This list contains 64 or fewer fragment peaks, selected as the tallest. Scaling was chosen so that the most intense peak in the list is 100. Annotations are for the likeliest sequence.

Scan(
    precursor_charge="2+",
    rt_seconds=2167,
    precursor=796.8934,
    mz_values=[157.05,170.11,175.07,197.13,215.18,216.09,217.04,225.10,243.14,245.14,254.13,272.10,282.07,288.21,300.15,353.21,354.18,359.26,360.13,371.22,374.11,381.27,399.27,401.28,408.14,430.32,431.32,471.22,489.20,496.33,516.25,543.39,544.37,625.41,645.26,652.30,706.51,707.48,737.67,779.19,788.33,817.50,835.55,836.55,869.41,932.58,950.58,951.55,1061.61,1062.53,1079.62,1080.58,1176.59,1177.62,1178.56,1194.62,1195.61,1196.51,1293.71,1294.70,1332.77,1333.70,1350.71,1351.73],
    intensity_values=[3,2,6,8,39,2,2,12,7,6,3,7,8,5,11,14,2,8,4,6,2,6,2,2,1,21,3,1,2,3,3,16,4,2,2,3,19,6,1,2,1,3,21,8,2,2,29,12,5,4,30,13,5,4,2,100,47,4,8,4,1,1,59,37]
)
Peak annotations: 175.07 [y1], 288.21 [y2], 359.26 [y3], 430.32 [y4], 543.39 [y5], 706.51 [y6], 835.55 [y7], 950.58 [y8], 1079.62 [y9], 1194.62 [y10], 1293.71 [y11], 1350.71 [y12], 243.14 [b2], 300.15 [b3], 399.27 [b4], 817.50 [y7-H2O], 932.58 [y8-H2O], 1061.61 [y9-H2O], 1176.59 [y10-H2O], 225.10 [b2-H2O], 282.07 [b3-H2O], 381.27 [b4-H2O], 496.33 [b5-H2O], 869.41 [b8-H2O], 215.18 [a2], 272.10 [a3], 371.22 [a4], 431.32 [y4 M+1], 544.37 [y5 M+1], 707.48 [y6 M+1], 836.55 [y7 M+1], 951.55 [y8 M+1], 1080.58 [y9 M+1], 1195.61 [y10 M+1], 1294.70 [y11 M+1], 1351.73 [y12 M+1]
Ranking:
- EIGVDEDEYIAALR | near certain
PTMs: none | Chemical formula: C69H109N17O26 | Precursor mass error: -0.5 ppm | Bond coverage: 12 of 13 | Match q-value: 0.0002 | Precursor neutral mass: 1591.772 Da | Stretches of unproven order: E1-I2

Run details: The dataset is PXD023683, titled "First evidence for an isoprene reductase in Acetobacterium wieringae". The sample: organism: enrichment culture (Acetobacterium wieringae and Comamonas sp.); material: cells; medium: H2/bicarbonate minimal medium; treatment: no isoprene; time: 10 days. Cleaved with trypsin. Mass spectrometer Orbitrap Fusion Lumos, fragmentation HCD. The fragment scans are low resolution (about ±0.5 m/z).